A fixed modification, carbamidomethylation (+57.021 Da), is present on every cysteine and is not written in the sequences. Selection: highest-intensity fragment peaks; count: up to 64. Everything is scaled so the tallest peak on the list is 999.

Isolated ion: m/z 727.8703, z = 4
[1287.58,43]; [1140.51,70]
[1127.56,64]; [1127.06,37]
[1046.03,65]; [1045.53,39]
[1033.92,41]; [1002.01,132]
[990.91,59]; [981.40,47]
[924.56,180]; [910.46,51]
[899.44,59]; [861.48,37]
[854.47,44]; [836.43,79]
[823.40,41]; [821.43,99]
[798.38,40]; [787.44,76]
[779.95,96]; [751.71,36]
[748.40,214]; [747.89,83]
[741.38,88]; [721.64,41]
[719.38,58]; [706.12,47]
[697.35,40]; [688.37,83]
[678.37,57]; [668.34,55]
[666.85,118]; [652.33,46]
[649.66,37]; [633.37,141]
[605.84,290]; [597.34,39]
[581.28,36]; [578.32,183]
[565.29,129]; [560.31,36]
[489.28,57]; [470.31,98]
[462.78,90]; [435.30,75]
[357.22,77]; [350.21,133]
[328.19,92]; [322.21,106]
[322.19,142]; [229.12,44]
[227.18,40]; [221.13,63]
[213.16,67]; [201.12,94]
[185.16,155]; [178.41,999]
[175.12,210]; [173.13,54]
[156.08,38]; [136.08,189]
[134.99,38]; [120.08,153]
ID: VIDLSQYSPTYFGPEHAQVLSGHLLH, probability 90%
PTMs: none; Calculated monoisotopic mass: 2907.4555 Da; Precursor mass error: -1.2 ppm; Explained intensity: 24%; Cleavages seen: 10 of 25; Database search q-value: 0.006; Protein: DmX-like protein 1 (DMXL1, Q9Y485); Position in protein: 1470-1495; Precursor neutral mass: 2907.452 Da; Peptide ends: one end was not made by the enzyme
Assigned peaks: 120.08 immonium F, 136.08 immonium Y, 156.08 y1+, 185.16 a2+, 213.16 b2+, 328.19 b3+, 668.34 y18+++, 697.35 y19+++, 719.38 y13++, 747.89 y14++, 751.71 y20+++, 821.43 y15++, 823.40 y22+++, 899.44 y24+++, 1002.01 y18++, 1045.53 y19++, 1046.03 y19++ isotope, 1127.06 y20++, 1127.56 y20++ isotope

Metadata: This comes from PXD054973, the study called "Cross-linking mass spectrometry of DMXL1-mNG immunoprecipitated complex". The biological material was derived from Homo sapiens. The sample: strain: U2OS; material: cells; genotype: DMXL1-mNeonGreen tagged; extract: anti-mNeonGreen immunoprecipitate, DSSO cross-linked peptides. The peptides result from digestion with trypsin. Spectra from Orbitrap Fusion Lumos, fragmentation method HCD.